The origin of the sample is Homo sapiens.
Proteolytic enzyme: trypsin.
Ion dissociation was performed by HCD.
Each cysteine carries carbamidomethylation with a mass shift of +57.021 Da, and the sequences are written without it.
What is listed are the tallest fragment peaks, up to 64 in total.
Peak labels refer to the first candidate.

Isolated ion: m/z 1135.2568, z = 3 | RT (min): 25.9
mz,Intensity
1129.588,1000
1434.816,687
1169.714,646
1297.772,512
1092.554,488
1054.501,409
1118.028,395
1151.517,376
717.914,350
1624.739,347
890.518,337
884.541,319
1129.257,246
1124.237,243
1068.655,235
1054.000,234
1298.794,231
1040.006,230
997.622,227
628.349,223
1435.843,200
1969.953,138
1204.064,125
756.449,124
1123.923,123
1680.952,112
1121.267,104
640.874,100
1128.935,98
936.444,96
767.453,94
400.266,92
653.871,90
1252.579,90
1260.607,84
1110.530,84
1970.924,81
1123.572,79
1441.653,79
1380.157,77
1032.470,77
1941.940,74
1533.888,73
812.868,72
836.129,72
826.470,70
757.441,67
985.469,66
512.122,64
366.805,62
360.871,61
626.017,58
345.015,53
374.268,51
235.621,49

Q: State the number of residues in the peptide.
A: 29 amino acid residues.

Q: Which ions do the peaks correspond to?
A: y3+ at 400.27, y5+ at 628.35, y11-NH3++ at 640.87, y12++ at 717.91, y6+ at 756.45, y13++ at 767.45, b14++ at 812.87, y7+ at 884.54, y15++ at 890.52, b17++ at 985.47, y8+ at 997.62, b18++ at 1054.00, b18++ iso1 at 1054.50, y9+ at 1068.66, b19++ at 1118.03, precursor-H2O+++ at 1129.26, precursor-NH3+++ at 1129.59, b10+ at 1151.52, y10+ at 1169.71, b21++ at 1204.06, b11+ at 1252.58, b22++ at 1260.61, y11+ at 1297.77, y12+ at 1434.82, y13+ at 1533.89, b14+ at 1624.74, y14+ at 1680.95, a17+ at 1941.94, b17+ at 1969.95

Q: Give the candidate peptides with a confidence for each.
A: NGYGFINRNDTKEDVFVHQTAIKKNNPRK 99%

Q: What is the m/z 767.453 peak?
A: That peak, m/z 767.453, is y13++: the last 13 residues (VHQTAIKKNNPRK), charge 2+.

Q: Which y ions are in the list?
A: y3, y5, y6, y7, y8, y9, y10, y11, y12, y13, y14 and y15.

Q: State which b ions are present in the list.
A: b10, b11, b14, b17, b18, b19, b21 and b22.

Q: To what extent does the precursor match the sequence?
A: The m/z calculates to 1135.2588, so the error is -1.7 ppm.